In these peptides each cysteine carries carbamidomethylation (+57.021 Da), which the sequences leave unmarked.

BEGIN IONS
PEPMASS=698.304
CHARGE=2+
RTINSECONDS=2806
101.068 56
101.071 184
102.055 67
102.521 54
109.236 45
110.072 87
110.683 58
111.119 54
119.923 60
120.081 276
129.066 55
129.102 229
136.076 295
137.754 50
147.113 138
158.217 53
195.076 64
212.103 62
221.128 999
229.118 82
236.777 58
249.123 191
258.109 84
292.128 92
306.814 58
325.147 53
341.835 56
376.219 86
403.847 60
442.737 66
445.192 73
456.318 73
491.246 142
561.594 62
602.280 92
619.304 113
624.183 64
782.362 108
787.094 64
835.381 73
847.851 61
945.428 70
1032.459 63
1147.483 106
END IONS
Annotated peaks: 147.113 y1 +K, 376.219 y3 +QT, 491.246 y4 +D, 619.304 y5 +Q, 782.362 y6 +Y, 945.428 y7 +Y, 1032.459 y8 +S, 1147.483 y9 +D, 249.123 b2 +TF, 129.102 y1-H2O, 602.280 y5-NH3, 221.128 a2, 292.128 int YQ, 101.071 imm Q, 120.081 imm F, 136.076 imm Y
Peptide matches:
1. TFDSYYQDQTK (0.99)
Modified residues: none
Molecular formula: C62H86N14O23
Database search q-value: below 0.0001
From protein: Alpha-mannosidase (man2a1, A0A8P4K163)
Protein positions: 174-184
Residues the ladder does not order: T1-F2, Q9-T10

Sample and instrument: Sample: Dicentrarchus labrax. The sample: material: liver; time: 85 days of feeding. Protease used: trypsin. Spectrometer: Q Exactive.